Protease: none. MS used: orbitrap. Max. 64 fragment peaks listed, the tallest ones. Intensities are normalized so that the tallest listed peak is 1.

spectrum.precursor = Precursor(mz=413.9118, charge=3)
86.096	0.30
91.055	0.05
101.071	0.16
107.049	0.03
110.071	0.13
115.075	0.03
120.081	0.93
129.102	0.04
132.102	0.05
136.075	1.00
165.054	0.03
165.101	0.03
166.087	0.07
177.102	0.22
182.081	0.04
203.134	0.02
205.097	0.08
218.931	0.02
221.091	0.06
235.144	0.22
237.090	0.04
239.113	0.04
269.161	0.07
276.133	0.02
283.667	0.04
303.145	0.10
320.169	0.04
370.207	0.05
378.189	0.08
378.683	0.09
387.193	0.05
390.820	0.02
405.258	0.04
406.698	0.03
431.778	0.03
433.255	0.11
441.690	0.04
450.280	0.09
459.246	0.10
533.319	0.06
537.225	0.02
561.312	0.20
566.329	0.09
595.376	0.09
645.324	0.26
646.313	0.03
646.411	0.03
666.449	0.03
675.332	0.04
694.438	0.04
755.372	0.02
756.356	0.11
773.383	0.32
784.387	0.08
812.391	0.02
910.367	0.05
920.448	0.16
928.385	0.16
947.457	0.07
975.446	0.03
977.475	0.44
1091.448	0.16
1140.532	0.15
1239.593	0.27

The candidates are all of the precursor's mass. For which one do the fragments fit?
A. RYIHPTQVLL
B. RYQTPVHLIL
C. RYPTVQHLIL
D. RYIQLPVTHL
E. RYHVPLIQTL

Answer: D

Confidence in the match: 99%
Marked peaks:
m/z 86.096: imm(L/I)
m/z 101.071: imm(Q)
m/z 110.071: imm(H)
m/z 132.102: y1
m/z 136.075: imm(Y)
m/z 235.144: y4(2+)
m/z 269.161: y2
m/z 283.667: y5(2+)
m/z 303.145: b2-NH3
m/z 320.169: b2
m/z 370.207: y3
m/z 405.258: a3
m/z 433.255: b3
m/z 533.319: a4
m/z 561.312: b4
m/z 566.329: y5